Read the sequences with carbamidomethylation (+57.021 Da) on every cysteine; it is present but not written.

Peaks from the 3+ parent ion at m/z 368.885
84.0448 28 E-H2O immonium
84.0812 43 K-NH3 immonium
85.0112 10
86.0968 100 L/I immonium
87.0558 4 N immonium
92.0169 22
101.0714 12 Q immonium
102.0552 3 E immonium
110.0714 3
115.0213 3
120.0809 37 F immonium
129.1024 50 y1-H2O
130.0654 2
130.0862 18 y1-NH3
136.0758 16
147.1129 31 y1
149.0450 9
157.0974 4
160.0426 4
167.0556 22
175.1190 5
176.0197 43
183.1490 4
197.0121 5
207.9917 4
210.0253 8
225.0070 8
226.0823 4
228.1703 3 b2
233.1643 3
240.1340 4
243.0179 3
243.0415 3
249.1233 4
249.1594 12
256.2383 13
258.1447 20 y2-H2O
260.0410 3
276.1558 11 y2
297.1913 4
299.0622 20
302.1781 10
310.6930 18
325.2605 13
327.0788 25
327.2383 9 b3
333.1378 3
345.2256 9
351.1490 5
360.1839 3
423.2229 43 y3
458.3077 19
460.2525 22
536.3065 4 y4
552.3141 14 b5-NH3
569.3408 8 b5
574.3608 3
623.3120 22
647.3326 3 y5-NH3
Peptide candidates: {"KVVNQLFEK": "near certain, 99%"}
Modifications: none; Elemental formula: C51H85N13O14; Calculated monoisotopic mass: 1103.6339 Da; Source protein: Large ribosomal subunit protein eL8 (RpL7A, P46223); Protein's organism: Drosophila melanogaster

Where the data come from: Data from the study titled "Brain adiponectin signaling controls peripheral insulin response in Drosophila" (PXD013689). Taxonomy: Drosophila melanogaster. Sample conditions: material: whole larvae lysate; extract: anti-Myc immunoprecipitation. Digestion was done with trypsin. The experiment used Q Exactive as its mass spectrometer.